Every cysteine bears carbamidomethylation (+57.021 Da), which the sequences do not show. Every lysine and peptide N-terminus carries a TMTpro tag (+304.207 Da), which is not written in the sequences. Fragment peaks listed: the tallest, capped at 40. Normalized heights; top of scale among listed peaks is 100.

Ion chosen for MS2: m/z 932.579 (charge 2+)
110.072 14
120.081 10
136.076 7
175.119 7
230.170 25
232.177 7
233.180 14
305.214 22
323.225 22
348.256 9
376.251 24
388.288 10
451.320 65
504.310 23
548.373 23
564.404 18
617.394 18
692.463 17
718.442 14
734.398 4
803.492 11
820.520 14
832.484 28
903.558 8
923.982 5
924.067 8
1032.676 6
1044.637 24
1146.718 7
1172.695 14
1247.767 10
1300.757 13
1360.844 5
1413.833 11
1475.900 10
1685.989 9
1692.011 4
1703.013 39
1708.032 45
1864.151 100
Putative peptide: AQLTNVLQQIK (secure)
Modified residues: only the fixed ones; Calculated mass: 1863.1439 Da; Share of listed intensity explained: 64%; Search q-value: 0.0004; Protein: RING finger protein 214 (RNF214, A0A9F2REE9); Protein positions: 479-489
Interpreted peaks: y1 451.320, y2 564.404, y3 692.463, y4 820.520, y6 1032.676, y7 1146.718, y8 1247.767, y9 1360.844, b1 376.251, b2 504.310, b3 617.394, b4 718.442, b5 832.484, b7 1044.637, b8 1172.695, b9 1300.757, b10 1413.833, y4-NH3 803.492, a1 348.256, precursor-NH3++ 924.067, precursor 1864.151, whole tag 305.214

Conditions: Sample organism: Python bivittatus. Conditions of this sample: material: heart ventricle tissue; mixed: pooled feeding timepoints (TMT multiplex). Proteolysis: trypsin. What were the spectra measured on? Q Exactive HF-X. Fragment peaks have been charge-reduced to 1+ wherever their charge could be determined.